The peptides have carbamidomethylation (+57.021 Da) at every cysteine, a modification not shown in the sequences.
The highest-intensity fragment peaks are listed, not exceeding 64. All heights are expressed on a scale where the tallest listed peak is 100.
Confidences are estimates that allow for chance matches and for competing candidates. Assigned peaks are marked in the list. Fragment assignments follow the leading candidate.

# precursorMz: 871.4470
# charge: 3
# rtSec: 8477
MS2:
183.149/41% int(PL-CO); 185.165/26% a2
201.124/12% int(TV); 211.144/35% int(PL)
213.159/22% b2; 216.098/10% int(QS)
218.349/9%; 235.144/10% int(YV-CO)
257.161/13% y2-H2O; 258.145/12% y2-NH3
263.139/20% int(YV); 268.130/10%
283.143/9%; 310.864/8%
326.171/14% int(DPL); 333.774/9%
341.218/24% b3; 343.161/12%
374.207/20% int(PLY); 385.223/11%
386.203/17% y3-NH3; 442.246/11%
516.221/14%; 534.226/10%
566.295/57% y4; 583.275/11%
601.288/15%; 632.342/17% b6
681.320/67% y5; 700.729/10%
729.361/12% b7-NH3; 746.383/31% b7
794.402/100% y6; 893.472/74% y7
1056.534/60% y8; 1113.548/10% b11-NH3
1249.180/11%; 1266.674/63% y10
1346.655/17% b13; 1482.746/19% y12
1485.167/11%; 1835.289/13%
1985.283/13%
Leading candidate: LVQSGFNPSTVTDPLYVLDYQQK (0.99)
Elemental formula: C119H182N28O38
Calculated monoisotopic mass: 2611.3170 Da
Bonds covered: 11 of 22
From protein: long-chain-fatty-acid--CoA ligase (SLC27A6, A0A671W167)
Residues: 597-619
Organism: Sparus aurata
Order taken from the database: L1-V2, S4-F6, P8-V11, T12-D13, P14-L15, Y20-K23

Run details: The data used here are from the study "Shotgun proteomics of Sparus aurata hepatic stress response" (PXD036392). Organism: Sparus aurata. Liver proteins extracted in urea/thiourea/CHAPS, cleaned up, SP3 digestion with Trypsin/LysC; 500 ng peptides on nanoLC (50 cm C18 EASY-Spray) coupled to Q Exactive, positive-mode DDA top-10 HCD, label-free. Sample conditions: material: liver; trial: hypoxia; time: 48 h. Proteins were proteolysed with trypsin. Instrument of acquisition: Q Exactive.